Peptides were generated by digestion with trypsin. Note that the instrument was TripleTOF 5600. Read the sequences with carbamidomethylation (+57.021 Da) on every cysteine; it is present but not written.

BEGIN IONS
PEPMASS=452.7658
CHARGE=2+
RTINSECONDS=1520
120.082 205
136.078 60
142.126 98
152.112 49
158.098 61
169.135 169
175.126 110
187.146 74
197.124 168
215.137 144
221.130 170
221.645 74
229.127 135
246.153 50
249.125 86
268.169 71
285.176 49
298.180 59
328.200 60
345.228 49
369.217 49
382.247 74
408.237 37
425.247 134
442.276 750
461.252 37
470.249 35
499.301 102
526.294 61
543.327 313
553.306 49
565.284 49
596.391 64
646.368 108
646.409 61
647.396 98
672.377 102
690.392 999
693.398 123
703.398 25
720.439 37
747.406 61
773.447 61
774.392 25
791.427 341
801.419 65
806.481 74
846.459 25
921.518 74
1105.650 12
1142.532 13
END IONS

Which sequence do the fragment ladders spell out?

The precursor at m/z 452.7658 with charge 2+ has a neutral mass of 903.517 Da.

y ladder, starting at 19.018 for water plus a proton, read from the C-terminus:
y2 246.153: +227.135 = a gap consistent with A + R, or L/I + N, or Q + V
y3 345.228: +99.075 = V
y4 442.276: +97.048 = P
y5 543.327: +101.051 = T
y6 690.392: +147.065 = F
y7 791.427: +101.035 = T
Mass difference, last y ion to MH+: 113.10 = L/I

That gives LTFTPV[gap 227.135]; these steps do not settle the rest. L is written for L/I.

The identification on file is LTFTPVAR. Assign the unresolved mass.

227.135: AR, 227.138 by calculation
The peptide's calculated mass is 903.518 Da.

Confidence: 0.99
Matched peaks: 120.082 (Imm-F), 187.146 (a2), 215.137 (b2), 221.130 (TF-CO internal), 221.645 (y4++), 229.127 (y2-NH3), 246.153 (y2), 249.125 (TF internal), 328.200 (y3-NH3), 345.228 (y3), 425.247 (y4-NH3), 442.276 (y4), 526.294 (y5-NH3), 543.327 (y5), 672.377 (y6-H2O), 690.392 (y6), 791.427 (y7)